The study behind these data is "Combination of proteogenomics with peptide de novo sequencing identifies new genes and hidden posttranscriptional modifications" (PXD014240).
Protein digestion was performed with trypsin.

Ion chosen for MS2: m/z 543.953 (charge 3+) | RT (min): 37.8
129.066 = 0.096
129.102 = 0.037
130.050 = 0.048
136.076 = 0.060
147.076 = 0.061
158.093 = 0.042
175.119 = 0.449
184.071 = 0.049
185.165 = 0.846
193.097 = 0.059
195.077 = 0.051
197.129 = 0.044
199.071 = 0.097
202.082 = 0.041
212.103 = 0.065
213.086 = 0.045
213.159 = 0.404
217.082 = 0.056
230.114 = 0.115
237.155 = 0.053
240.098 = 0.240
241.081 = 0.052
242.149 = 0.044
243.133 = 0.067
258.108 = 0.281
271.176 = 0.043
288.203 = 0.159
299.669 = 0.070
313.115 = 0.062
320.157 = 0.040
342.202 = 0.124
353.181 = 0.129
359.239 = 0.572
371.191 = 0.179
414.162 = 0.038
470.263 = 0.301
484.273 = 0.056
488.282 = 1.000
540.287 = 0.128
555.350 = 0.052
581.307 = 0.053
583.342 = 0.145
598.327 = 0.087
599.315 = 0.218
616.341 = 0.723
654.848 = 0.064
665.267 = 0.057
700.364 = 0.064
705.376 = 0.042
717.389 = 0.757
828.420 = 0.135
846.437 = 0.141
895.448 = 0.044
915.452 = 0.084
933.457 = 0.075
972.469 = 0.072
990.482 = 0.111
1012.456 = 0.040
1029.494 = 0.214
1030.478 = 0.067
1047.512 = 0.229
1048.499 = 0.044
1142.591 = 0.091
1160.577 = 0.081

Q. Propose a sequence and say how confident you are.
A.
* VIEQLGGSETQEAIR [very strong, 99%]

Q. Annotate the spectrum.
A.
158.093 y1-NH3+
175.119 y1+
184.071 internal-GGS-H2O
185.165 a2+
199.071 internal-SE-H2O
202.082 internal-GGS
212.103 internal-TQ-H2O
213.159 b2+
217.082 internal-SE
230.114 internal-TQ
240.098 internal-EQ-H2O
242.149 internal-QL
243.133 internal-IE
258.108 internal-EQ
271.176 y2-NH3+
288.203 y2+
299.669 y5-H2O++
342.202 b3+
353.181 internal-IEQ-H2O
359.239 y3+
371.191 internal-IEQ
470.263 b4+
484.273 internal-IEQL
488.282 y4+
555.350 a5+
583.342 b5+
598.327 y5-H2O+
599.315 y5-NH3+
616.341 y5+
700.364 y6-NH3+
717.389 y6+
828.420 y7-H2O+
846.437 y7+
895.448 b9-H2O+
915.452 y8-H2O+
933.457 y8+
972.469 y9-H2O+
990.482 y9+
1029.494 y10-H2O+
1030.478 y10-NH3+
1047.512 y10+
1160.577 y11+

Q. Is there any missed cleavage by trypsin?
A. None present.

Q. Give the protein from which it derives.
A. Conidiation protein con-6 (SMACR_02743, A0A8S9A2Y8), residues 51 to 65.